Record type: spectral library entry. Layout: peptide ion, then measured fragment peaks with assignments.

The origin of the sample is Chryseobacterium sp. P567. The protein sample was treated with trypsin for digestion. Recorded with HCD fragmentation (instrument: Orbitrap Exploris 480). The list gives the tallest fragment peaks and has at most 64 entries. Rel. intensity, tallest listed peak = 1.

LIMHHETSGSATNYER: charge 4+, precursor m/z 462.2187
(110.071,0.41) Imm-H
(112.087,0.07) Imm-R-NH3
(116.071,0.11)
(136.076,0.52) Imm-Y
(145.061,0.10) internal SG
(158.092,0.12) y1-NH3
(169.134,0.07)
(175.119,0.60) y1
(199.180,1.00) a2
(202.078,0.72)
(214.082,0.07)
(216.098,0.06) internal TN
(217.137,0.07)
(227.175,0.24) b2
(230.171,0.16)
(239.114,0.08) internal HE-CO
(243.647,0.06)
(250.118,0.09)
(265.118,0.06)
(267.109,0.14) internal HE
(269.107,0.16) internal MH
(269.124,0.09)
(274.111,0.10)
(275.125,0.10) internal HH
(286.151,0.15) y2-H2O
(287.135,0.08) y2-NH3
(289.644,0.23)
(304.162,0.46) y2
(376.276,0.24)
(382.191,0.06) internal IMH
(406.166,0.13) internal MHH
(431.246,0.36)
(431.717,0.09) b7++
(444.209,0.06)
(467.225,0.71) y3
(475.232,0.09) b8++
(477.323,0.14)
(494.737,0.14) b9-H2O++
(495.276,0.07) b4
(503.742,0.16) b9++
(529.248,0.06)
(533.260,0.06)
(535.205,0.09) internal MHHE
(538.253,0.43) b10-H2O++
(547.260,0.10) b10++
(564.241,0.60) y4-NH3
(578.279,0.16)
(581.270,0.73) y4
(592.238,0.08)
(618.247,0.06)
(631.373,0.06)
(647.279,0.11)
(648.388,0.12)
(649.317,0.06)
(649.382,0.09)
(665.289,0.20) y5-NH3
(682.316,0.11) y5
(718.302,0.07)
(736.424,0.06)
(761.379,0.10) b6
(780.310,0.06)
(849.331,0.17)
(1006.475,0.06) b9
(1075.497,0.09) b10-H2O
ID confidence: 99%

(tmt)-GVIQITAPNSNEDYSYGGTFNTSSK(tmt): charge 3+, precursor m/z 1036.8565
(120.081,0.07) Imm-F
(136.076,0.24) Imm-Y
(202.077,0.13)
(212.103,0.15) internal PN
(216.098,0.07) internal NT
(223.108,0.04) internal YS-CO
(230.170,0.19) whole tag
(244.093,0.04) internal NE
(251.102,0.05) internal YS
(287.192,0.04) b1
(299.135,0.10) internal PNS
(314.205,0.04)
(358.265,0.06) a2
(376.276,0.21) y1
(386.260,0.19) b2
(395.167,0.04)
(396.150,0.04)
(412.265,0.13)
(413.177,0.07) internal PNSN
(446.152,0.04) internal SNED
(447.785,0.04)
(463.307,0.26) y2
(471.348,0.04) a3
(499.344,0.31) b3
(525.195,0.06)
(542.221,0.14) internal PNSNE
(550.339,0.42) y3
(599.408,0.05) a4
(627.402,0.68) b4
(639.236,0.05)
(640.221,0.14)
(651.387,0.35) y4
(657.247,0.30) internal PNSNED
(712.490,0.10) a5
(728.284,0.06)
(740.486,0.58) b5
(747.420,0.05) y5-H2O
(748.403,0.07) y5-NH3
(765.429,0.47) y5
(792.317,0.04)
(797.503,0.08)
(820.307,0.04)
(823.522,0.16) b6-H2O
(841.533,0.74) b6
(868.548,0.05)
(872.307,0.04)
(884.576,0.09) a7
(889.331,0.04)
(894.562,0.39) b7-H2O
(912.579,1.00) b7
(1013.547,0.12) y7
(1070.567,0.22) y8
(1109.577,0.09) y9-H2O
(1110.569,0.09) y9-NH3
(1123.667,0.09) b9
(1127.588,0.54) y9
(1210.699,0.06) b10
(1273.632,0.04) y10-NH3
(1290.652,0.21) y10
(1359.673,0.05) y11-H2O
(1377.685,0.19) y11
(1540.745,0.04) y12
(1568.808,0.06) b13
(1655.771,0.04) y13
ID confidence: 99%

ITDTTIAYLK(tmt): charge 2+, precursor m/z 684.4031
(110.071,0.03)
(120.081,0.08)
(136.076,0.05) Imm-Y
(142.123,0.08)
(159.092,0.03)
(169.134,0.03)
(176.160,0.02)
(185.092,0.06) internal TT-H2O
(187.144,0.15) a2
(189.087,0.03) internal TD-CO
(191.118,0.08)
(197.128,0.06) b2-H2O
(199.071,0.03) internal TD-H2O
(202.077,0.17)
(203.103,0.03) internal TT
(215.139,0.17) b2
(217.082,0.14) internal TD
(219.113,0.07)
(230.170,0.28) whole tag
(262.119,0.02)
(280.166,0.03)
(282.109,0.09)
(286.176,0.04) internal TIA
(298.176,0.09)
(300.119,0.22) internal TDT-H2O
(312.155,0.07) b3-H2O
(318.129,0.10) internal TDT
(330.166,0.06) b3
(348.192,0.02) internal IAY
(357.140,0.04)
(367.229,0.09)
(376.276,0.58) y1
(383.156,0.16)
(401.167,0.15)
(413.203,0.08) b4-H2O
(419.176,0.03) internal TDTT
(420.187,0.03)
(431.213,0.05) b4
(433.297,0.15)
(486.257,0.03)
(489.360,0.49) y2
(496.240,0.11)
(501.326,0.03)
(514.250,0.16) b5-H2O
(532.262,0.04) b5
(546.381,0.09)
(567.280,0.03)
(585.287,0.04)
(585.355,0.03)
(652.423,0.65) y3
(675.425,0.05)
(676.427,0.08)
(723.460,1.00) y4
(746.459,0.04)
(747.463,0.06)
(833.492,0.08)
(834.495,0.16)
(836.543,0.33) y5
(937.591,0.15) y6
(947.581,0.02)
(948.592,0.02)
(1035.613,0.02)
(1038.638,0.05) y7
(1153.665,0.06) y8
ID confidence: 99%

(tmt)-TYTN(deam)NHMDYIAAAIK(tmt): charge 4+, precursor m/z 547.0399
(110.071,0.23) Imm-H
(115.086,0.05) internal AA-CO
(120.081,0.10)
(133.086,0.05)
(136.076,0.18) Imm-Y
(143.081,0.07) internal AA
(157.134,0.11) internal IA-CO
(175.119,0.02)
(185.129,0.02) internal IA
(202.078,0.28)
(214.118,0.02) internal AAA
(230.170,0.14) whole tag
(245.184,0.04) y2++
(248.181,0.02)
(315.173,0.02)
(376.276,0.96) y1
(384.133,0.03) internal HMD
(386.261,0.02)
(394.197,0.03)
(400.276,0.04)
(428.234,0.05)
(447.313,0.19)
(458.727,0.02)
(467.234,0.07)
(472.227,0.02) b6-H2O++
(472.720,0.02) b6-NH3++
(476.256,0.06)
(481.232,0.23) b6++
(489.360,0.40) y2
(498.179,0.04) internal N(deam)NHM
(519.298,0.05)
(519.350,0.03)
(527.303,0.07)
(532.755,0.03)
(560.397,0.31) y3
(573.289,0.02)
(586.746,0.02)
(595.261,0.05) b8-H2O++
(595.755,0.11) b8-NH3++
(604.266,1.00) b8++
(631.434,0.14) y4
(663.290,0.02)
(663.792,0.03)
(671.800,0.28)
(676.794,0.02) b9-H2O++
(677.287,0.04) b9-NH3++
(685.797,0.49) b9++
(690.365,0.06)
(702.472,0.03) y5
(710.355,0.13) b4
(728.340,0.07)
(728.845,0.08)
(742.340,0.14) b10++
(764.398,0.03)
(777.856,0.06) b11++
(778.359,0.10) b11++ M+1
(823.883,0.02)
(824.395,0.18) b5
(830.412,0.02)
(858.396,0.09)
(867.401,0.06)
(904.460,0.03)
(923.918,0.02)
(961.458,0.04) b6
ID confidence: 95%

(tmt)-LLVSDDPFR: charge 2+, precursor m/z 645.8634
(110.071,0.04)
(112.087,0.01) Imm-R-NH3
(116.071,0.01)
(120.081,0.04) Imm-F
(136.076,0.07)
(155.118,0.02)
(158.092,0.03) y1-NH3
(169.134,0.01)
(175.119,0.28) y1
(176.160,0.02)
(183.113,0.08)
(188.159,0.02)
(202.078,0.14)
(217.133,0.03) internal PF-CO
(230.170,0.23) whole tag
(245.129,0.04) internal PF
(248.181,0.02)
(262.155,0.02)
(296.196,0.04)
(305.161,0.03) y2-NH3
(315.259,0.09) a1
(343.254,0.18) b1
(353.218,0.13)
(359.209,0.01)
(376.276,0.10)
(401.230,0.04) y3-H2O
(402.213,0.10) y3-NH3
(413.225,0.02)
(419.240,1.00) y3
(428.343,0.03) a2
(438.307,0.02)
(456.338,0.18) b2
(466.301,0.02)
(491.302,0.04)
(527.409,0.02) a3
(534.267,0.10) y4
(545.329,0.05)
(546.380,0.02)
(555.407,0.13) b3
(590.371,0.04)
(618.382,0.02)
(642.440,0.03) b4
(659.467,0.02)
(712.372,0.01)
(725.374,0.01)
(736.325,0.02) y6
(753.432,0.03)
(754.437,0.04)
(757.465,0.16) b5
(800.508,0.05)
(824.470,0.03)
(825.473,0.04)
(835.393,0.04) y7
(838.457,0.02)
(854.479,0.01) b6-H2O
(872.491,0.59) b6
(948.478,0.06) y8
(1007.551,0.01)
(1061.560,0.03)
(1115.574,0.01)
(1116.595,0.02)
(1132.599,0.01)
(1133.597,0.15)
(1136.606,0.05)
ID confidence: 99%